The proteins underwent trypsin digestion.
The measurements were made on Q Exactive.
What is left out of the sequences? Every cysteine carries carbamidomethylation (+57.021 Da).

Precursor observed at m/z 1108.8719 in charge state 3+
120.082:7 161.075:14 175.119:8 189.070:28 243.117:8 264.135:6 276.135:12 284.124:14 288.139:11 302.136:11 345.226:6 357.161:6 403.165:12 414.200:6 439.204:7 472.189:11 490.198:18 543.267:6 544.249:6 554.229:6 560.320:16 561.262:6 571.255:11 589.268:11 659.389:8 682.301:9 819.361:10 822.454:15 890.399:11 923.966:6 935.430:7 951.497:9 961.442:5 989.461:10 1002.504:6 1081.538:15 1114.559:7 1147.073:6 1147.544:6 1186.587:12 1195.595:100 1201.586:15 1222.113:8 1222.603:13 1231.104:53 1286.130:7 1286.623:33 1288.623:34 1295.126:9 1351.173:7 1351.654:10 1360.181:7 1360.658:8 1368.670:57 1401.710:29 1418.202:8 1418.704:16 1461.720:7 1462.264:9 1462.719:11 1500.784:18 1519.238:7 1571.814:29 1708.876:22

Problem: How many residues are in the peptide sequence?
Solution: 31 residues.

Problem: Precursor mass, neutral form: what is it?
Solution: Neutral mass = 3 × (m/z − 1.00728) = 3323.594 Da.

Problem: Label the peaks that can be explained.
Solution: 175.119 y1 +R, 345.226 y3 +GL, 560.320 y5 +SQ, 659.389 y6 +V, 822.454 y7 +Y, 951.497 y8 +E, 1114.559 y9 +Y, 1201.586 y10 +S, 1288.623 y11 +S, 1401.710 y12 +L, 1500.784 y13 +V, 1571.814 y14 +A, 1708.876 y15 +H, 1002.504 y18^2 +GTH, 1081.538 y20^2 +GT, 1147.073 y21^2 +M, 1195.595 y22^2 +P, 1231.104 y23^2 +A, 1295.126 y24^2 +Q, 1368.670 y25^2 +F, 1418.202 y26^2 +V, 1461.720 y27^2 +S, 1519.238 y28^2 +D, 189.070 b2 +GM, 288.139 b3 +V, 403.165 b4 +D, 490.198 b5 +S, 589.268 b6 +V, 935.430 b9 +FQA, 1186.587 y22-H2O^2, 1222.113 y23-H2O^2, 1222.603 y23-NH3^2, 1286.130 y24-H2O^2, 1286.623 y24-NH3^2, 472.189 b5-H2O, 571.255 b6-H2O, 161.075 a2, 276.135 internal-FQ, 284.124 internal-VDS-H2O, 302.136 internal-VDS, 357.161 internal-APMG, 120.082 imm F, 1418.704 y26^2 M+1

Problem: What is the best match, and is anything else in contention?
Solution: GMVDSVFQAPMGTGTHHAVLSSYEYVSQGLR
Conf.: 0.99

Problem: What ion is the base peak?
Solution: The ion y22^2 accounts for m/z 1195.595: the last 22 residues (PMGTGTHHAVLSSYEYVSQGLR), charge 2+.

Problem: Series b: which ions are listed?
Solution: b2, b3, b4, b5, b6 and b9.

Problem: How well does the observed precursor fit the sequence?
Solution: The theoretical m/z is 1108.8641, which gives an error of +7.1 ppm.